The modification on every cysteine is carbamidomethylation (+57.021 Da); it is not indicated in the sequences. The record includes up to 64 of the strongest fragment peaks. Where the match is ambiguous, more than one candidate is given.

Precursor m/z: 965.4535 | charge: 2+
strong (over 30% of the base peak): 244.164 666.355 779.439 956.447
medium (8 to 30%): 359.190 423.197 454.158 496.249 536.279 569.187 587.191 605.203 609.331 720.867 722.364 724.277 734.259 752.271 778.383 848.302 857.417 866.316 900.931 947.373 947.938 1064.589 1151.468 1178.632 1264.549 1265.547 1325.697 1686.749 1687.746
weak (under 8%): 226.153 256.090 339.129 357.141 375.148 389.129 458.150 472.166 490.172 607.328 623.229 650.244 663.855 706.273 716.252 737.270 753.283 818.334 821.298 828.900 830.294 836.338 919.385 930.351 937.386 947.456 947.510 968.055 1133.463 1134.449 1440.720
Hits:
  ESGTDDFNVWIGLHDPK (confidence 0.99)
Modifications: none; Elemental formula: C86H124N22O29; Calculated mass: 1928.8905 Da; Share of listed intensity explained: 83%; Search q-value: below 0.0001; Protein match: Lithostathine-1-alpha (REG1A, P05451); Location: 90-106; Organism: Homo sapiens; Order not shown by the fragments: V9-W10, P16-K17
Ions assigned: y2-H2O 226.153 | y2 244.164 | b3-H2O 256.090 | b4-H2O 357.141 | y3 359.190 | b4 375.148 | internal GTDD 389.129 | internal GLHD 423.197 | b5-H2O 472.166 | b5 490.172 | y4 496.249 | b6-H2O 587.191 | b6 605.203 | y5 609.331 | y6 666.355 | y12^2 720.867 | a7 724.277 | b7-H2O 734.259 | b7 752.271 | y13^2 778.383 | y7 779.439 | y14^2 828.900 | b8-H2O 848.302 | y15^2 857.417 | b8 866.316 | y16^2 900.931 | b9-H2O 947.373 | y8-H2O 947.510 | precursor-H2O^2 956.447 | y9 1064.589 | b10-H2O 1133.463 | b10-NH3 1134.449 | b10 1151.468 | y10 1178.632 | b11 1264.549 | b11 13C 1265.547 | y11 1325.697 | y12 1440.720 | b15 1686.749 | b15 13C 1687.746

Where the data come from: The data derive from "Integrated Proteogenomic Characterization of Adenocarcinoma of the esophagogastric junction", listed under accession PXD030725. Sampled organism(s): Homo sapiens. Sample details: material: esophagogastric junction tissue. The proteins had been digested by trypsin. The spectra were recorded on autoflex.